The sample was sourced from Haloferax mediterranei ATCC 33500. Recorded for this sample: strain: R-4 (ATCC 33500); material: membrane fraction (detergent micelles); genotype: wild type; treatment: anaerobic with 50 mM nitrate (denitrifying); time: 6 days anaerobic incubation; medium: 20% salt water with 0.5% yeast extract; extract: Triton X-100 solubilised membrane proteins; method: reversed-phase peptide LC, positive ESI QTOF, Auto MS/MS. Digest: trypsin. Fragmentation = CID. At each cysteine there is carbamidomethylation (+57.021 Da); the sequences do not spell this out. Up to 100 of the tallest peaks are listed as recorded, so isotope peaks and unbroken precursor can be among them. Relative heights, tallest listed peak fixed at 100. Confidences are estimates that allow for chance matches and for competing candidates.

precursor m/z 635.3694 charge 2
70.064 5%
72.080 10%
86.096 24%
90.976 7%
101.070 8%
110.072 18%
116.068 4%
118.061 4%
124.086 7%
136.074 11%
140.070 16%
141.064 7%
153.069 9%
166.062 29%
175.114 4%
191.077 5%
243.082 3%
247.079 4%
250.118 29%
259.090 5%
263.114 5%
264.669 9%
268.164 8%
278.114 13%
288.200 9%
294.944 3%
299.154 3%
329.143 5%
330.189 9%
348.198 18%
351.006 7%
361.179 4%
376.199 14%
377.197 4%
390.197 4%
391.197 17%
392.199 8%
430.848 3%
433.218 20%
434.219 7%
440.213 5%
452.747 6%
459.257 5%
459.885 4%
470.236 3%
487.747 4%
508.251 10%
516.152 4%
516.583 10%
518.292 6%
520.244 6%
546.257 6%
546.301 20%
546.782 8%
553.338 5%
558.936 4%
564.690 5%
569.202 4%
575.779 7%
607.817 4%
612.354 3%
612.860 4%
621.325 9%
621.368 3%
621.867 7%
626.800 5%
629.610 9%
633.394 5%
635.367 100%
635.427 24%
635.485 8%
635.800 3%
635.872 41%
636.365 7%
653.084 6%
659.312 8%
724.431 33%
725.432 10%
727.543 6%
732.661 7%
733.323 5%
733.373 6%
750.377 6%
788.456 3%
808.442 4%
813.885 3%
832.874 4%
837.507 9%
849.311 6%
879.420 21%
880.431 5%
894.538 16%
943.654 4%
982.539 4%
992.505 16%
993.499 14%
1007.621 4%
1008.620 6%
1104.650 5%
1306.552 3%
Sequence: (fo)-HPLGIPIPELR (moderate)
Neutral mass: 1268.724 Da
Peaks accounted for: [(70.064, "Imm-P"), (86.096, "Imm-L/I"), (110.072, "Imm-H"), (166.062, "b1"), (263.114, "b2"), (268.164, "PLG internal"), (288.200, "y2"), (348.198, "a3"), (376.199, "b3"), (433.218, "b4"), (434.219, "b4 isotope"), (546.301, "b5"), (635.367, "prec++"), (724.431, "y6"), (725.432, "y6 isotope"), (837.507, "y7"), (894.538, "y8"), (982.539, "b9"), (1007.621, "y9")]